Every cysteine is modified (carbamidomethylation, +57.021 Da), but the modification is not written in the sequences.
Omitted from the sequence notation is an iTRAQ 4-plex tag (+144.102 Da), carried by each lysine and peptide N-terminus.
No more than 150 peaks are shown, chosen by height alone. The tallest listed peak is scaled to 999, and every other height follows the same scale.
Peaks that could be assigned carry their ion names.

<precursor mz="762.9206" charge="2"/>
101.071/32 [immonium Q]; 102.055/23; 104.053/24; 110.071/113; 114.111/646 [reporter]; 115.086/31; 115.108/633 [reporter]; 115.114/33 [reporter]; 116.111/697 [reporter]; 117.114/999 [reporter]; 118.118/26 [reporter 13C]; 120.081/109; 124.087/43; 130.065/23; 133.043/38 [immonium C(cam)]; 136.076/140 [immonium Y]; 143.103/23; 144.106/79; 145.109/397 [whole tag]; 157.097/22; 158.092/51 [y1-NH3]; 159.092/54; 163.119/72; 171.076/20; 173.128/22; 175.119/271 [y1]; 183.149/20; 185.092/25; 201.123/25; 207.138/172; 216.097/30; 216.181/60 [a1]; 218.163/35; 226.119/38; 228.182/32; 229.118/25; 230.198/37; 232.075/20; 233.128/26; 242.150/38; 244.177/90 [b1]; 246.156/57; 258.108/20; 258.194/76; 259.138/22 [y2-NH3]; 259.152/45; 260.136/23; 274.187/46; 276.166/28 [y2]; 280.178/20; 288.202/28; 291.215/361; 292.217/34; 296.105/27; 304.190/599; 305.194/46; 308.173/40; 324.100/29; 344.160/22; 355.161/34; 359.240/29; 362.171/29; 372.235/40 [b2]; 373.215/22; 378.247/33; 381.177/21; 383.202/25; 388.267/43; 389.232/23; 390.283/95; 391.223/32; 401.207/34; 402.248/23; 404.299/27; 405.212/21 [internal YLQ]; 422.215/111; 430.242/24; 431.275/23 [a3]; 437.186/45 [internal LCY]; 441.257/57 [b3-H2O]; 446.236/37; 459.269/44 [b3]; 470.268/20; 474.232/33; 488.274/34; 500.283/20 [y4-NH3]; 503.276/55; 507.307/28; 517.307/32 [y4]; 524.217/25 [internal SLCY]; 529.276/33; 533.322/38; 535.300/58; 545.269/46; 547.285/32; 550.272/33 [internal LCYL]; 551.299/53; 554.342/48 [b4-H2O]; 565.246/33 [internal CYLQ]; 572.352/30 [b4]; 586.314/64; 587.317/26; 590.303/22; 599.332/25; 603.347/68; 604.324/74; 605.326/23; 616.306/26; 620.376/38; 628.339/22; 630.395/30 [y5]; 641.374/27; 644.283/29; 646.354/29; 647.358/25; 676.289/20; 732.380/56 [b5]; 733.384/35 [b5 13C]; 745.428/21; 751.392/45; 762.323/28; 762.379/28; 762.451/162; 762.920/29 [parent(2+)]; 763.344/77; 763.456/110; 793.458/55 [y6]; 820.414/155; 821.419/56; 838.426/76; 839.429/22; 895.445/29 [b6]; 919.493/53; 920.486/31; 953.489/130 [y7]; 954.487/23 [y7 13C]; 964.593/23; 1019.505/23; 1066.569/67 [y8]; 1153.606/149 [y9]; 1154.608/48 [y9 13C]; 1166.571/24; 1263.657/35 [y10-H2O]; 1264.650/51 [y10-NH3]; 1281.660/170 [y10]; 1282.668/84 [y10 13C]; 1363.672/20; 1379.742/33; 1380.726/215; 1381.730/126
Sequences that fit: {"VQSLCYLQLTR": "99%"}
Modified residues: only the fixed ones
Chemical formula: C64[13C]3H113N18[15N]O19S
Monoisotopic mass: 1523.8252 Da
Precursor error: +1.0 ppm
Share of listed intensity explained: 50%
Protein match: WD repeat and FYVE domain-containing protein 1 (Wdfy1, E9Q4P1)
Order not fixed by the main ion series: Q8-L9

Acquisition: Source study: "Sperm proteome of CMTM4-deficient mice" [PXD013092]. Sample source (organism): Mus musculus. enzyme=trypsin. What were the spectra measured on? Q Exactive.